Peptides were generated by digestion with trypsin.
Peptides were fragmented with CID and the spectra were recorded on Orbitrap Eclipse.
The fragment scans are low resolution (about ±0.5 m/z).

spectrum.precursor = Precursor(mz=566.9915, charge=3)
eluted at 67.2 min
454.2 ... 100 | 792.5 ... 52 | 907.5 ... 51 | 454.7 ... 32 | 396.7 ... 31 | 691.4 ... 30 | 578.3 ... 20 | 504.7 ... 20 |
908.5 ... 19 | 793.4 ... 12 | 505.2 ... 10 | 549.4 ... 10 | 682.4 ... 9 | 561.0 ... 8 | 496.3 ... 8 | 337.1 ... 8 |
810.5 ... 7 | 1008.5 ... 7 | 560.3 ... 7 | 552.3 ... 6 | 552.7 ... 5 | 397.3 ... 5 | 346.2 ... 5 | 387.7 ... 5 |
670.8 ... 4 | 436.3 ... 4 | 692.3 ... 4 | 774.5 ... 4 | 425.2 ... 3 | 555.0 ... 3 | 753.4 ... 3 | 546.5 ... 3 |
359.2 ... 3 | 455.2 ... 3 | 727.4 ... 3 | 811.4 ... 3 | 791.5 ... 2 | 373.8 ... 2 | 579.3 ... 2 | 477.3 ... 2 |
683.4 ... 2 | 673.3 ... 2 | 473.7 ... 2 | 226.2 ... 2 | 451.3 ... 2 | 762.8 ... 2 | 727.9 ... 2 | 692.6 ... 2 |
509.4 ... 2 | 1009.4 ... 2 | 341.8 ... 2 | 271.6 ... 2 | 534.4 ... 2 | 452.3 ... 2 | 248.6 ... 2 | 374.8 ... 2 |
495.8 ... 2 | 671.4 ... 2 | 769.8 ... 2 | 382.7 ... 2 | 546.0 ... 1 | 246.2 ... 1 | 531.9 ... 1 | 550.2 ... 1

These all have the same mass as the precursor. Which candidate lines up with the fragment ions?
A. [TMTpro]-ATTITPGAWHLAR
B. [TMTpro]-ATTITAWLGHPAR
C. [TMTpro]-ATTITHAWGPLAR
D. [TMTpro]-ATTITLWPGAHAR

Choice A, [TMTpro]-ATTITPGAWHLAR. Compare the matched b and y ions: 20 for A, 12 for B, 14 for C and 13 for D.

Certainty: near certain, 99%
Labelled peaks:
ion	m/z
y3 +LAR	359.2
y4 +H	496.3
y5 +W	682.4
y6 +A	753.4
y7 +G	810.5
y8 +P	907.5
y8++	454.2
y9 +T	1008.5
y9++	504.7
b2 +[TMTpro]-AT	477.3
b3 +T	578.3
b4 +I	691.4
b5 +T	792.5
b7++ +PG	473.7
b10++ +AWH	670.8
b11++ +L	727.4
y10-H2O++	552.3
b3-H2O	560.3
b5-H2O	774.5
b5++ or y7-H2O++	396.7
precursor-H2O+++	561.0
b3 iso1	579.3
y5 iso1	683.4
b4 iso1	692.3
b5 iso1	793.4
y7 iso1	811.4
y8 iso1	908.5
y9 iso1	1009.4